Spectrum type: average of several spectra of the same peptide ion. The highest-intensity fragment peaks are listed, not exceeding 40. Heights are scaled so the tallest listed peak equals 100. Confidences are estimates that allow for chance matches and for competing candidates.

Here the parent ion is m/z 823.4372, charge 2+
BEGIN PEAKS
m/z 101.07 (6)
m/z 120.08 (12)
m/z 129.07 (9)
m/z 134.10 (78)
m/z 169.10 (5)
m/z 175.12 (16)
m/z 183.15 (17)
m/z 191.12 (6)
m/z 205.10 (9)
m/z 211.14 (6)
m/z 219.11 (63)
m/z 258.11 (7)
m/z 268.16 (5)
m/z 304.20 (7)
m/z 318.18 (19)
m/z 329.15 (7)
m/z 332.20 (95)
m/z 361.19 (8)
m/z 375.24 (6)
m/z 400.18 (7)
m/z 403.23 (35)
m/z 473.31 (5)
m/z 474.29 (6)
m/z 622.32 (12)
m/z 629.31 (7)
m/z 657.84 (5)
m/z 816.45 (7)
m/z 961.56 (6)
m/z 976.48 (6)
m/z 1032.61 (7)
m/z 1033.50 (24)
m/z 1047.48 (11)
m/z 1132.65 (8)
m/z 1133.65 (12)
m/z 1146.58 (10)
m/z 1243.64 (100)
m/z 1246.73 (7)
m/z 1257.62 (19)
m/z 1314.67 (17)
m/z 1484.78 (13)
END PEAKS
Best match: (+14.02)-FGLAPLGC(+57.02)GWVIWR
Conf.: firm
Calculated monoisotopic mass: 1644.8599 Da; Matched intensity: 78%; Bonds covered: 10 of 13; Order not shown by the fragments: G9-V11, I12-W13
Assigned peaks: 120.08 -> F immonium, 134.10 -> a1, 169.10 -> internal-AP, 175.12 -> y1, 183.15 -> internal-PL-CO, 191.12 -> a2, 211.14 -> internal-PL, 219.11 -> b2, 268.16 -> internal-PLG, 304.20 -> a3, 332.20 -> b3, 375.24 -> a4, 403.23 -> b4, 474.29 -> y3, 622.32 -> y10^2+, 657.84 -> y11^2+, 816.45 -> y6, 976.48 -> y7, 1033.50 -> y8, 1146.58 -> y9, 1243.64 -> y10, 1314.67 -> y11, 1484.78 -> y13

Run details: Derived from Escherichia coli. The spectra were recorded with HCD fragmentation.